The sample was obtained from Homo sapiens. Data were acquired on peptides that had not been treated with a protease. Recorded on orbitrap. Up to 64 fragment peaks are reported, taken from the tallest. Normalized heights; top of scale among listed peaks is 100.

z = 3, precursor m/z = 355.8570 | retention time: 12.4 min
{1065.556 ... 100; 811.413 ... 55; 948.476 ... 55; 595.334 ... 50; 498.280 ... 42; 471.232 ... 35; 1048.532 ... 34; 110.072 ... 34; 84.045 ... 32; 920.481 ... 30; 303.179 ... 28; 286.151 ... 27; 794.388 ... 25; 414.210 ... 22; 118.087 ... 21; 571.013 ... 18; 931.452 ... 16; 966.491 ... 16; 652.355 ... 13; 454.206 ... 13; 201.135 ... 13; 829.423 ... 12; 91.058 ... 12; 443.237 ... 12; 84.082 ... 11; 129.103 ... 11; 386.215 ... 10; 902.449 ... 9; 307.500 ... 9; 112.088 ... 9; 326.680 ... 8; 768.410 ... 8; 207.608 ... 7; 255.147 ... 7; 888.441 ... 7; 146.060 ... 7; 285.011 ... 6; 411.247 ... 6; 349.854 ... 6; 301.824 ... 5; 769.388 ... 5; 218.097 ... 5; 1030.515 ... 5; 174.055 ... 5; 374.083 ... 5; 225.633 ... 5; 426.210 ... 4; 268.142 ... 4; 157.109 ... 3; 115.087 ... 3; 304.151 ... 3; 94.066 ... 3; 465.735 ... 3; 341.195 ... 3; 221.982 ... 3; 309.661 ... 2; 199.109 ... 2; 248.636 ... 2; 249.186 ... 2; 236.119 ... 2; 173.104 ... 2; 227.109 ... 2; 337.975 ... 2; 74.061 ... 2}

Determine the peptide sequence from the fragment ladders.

The neutral mass of the precursor (m/z 355.8570, 3+) is 1064.549 Da.

Stepping through the y ions from the C-terminus, beginning from water plus a proton (19.018):
y1 118.087: +99.069 = V
y2 255.147: +137.060 = H
y3 411.247: +156.100 = R
y4 498.280: +87.033 = S
y5 595.334: +97.054 = P
y6 652.355: +57.021 = G
From the last y ion to the intact peptide (MH+): 413.20 = unidentified residues

The b ions, taken from the N-terminus, build up from a proton (1.007):
b2 286.151: +285.144 = possibly E + R, or V + W
b3 414.210: +128.059 = Q
b4 471.232: +57.022 = G
b? 811.413: +340.181 = unidentified residues
b? 948.476: +137.063 = H
Subtracting water and the last b ion from MH+: 99.07 = V

Sequence with mass gaps: [285.144 Da]QGPSRHV.

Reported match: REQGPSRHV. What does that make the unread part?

- RE: calculated 285.144, observed 285.144
Total: 1064.548 Da calculated, 1064.549 Da from the precursor.

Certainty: 0.99
Annotated peaks: 118.09 (y1); 255.15 (y2); 411.25 (y3); 498.28 (y4); 595.33 (y5); 652.36 (y6); 326.68 (y6²⁺); 286.15 (b2); 414.21 (b3); 207.61 (b3²⁺); 471.23 (b4); 236.12 (b4²⁺); 811.41 (b7); 948.48 (b8); 268.14 (b2-H2O); 454.21 (b4-NH3); 794.39 (b7-NH3); 931.45 (b8-NH3); 465.74 (b8-H2O²⁺); 386.22 (a3); 443.24 (a4); 920.48 (a8); 349.85 (prec-H2O³⁺); 1065.56 (prec); 341.20 (int(PSR)); 84.05 (imm E-H2O); 110.07 (imm H); 112.09 (imm R-NH3)